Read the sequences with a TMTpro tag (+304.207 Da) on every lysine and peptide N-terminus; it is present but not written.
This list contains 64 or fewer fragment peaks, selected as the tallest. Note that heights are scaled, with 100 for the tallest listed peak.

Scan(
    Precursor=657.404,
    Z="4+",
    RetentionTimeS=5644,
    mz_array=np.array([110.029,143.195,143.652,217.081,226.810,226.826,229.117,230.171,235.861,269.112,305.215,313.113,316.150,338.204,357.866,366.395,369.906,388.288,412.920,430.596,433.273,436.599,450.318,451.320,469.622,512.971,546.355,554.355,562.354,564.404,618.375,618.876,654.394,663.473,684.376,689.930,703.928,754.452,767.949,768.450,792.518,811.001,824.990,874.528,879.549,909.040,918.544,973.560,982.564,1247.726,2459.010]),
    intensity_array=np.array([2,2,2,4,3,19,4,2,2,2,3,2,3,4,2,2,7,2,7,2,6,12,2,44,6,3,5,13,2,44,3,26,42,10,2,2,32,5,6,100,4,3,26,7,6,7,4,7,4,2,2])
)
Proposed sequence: QIEKEAVEIVSEVLK
Confidence: 99%
Modified residues: only the fixed ones
Formula: C100[13C]21H207N21[15N]6O35
Calculated monoisotopic mass: 2625.5775 Da
Explained intensity: 78%
Bonds covered: 13 of 14
Precursor neutral mass: 2625.587 Da
Order taken from the database: E3-K4
Marked peaks: b8++ 768.450, y2+ 564.404, y1+ 451.320, b6++ 654.394, b7++ 703.928, b5++ 618.876, b9++ 824.990, b4++ 554.355, y3+ 663.473, b10++ 874.528, b12-H2O++ 973.560, b11-H2O++ 909.040, b1+ 433.273, y5+ 879.549, b2+ 546.355, b12++ 982.564, y4+ 792.518, internal VE 229.117, internal SE 217.081, internal VSE 316.150, cleaved tag 305.215, internal EK 562.354

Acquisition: Cleaved with trypsin. What were the spectra measured on? Orbitrap Fusion Lumos.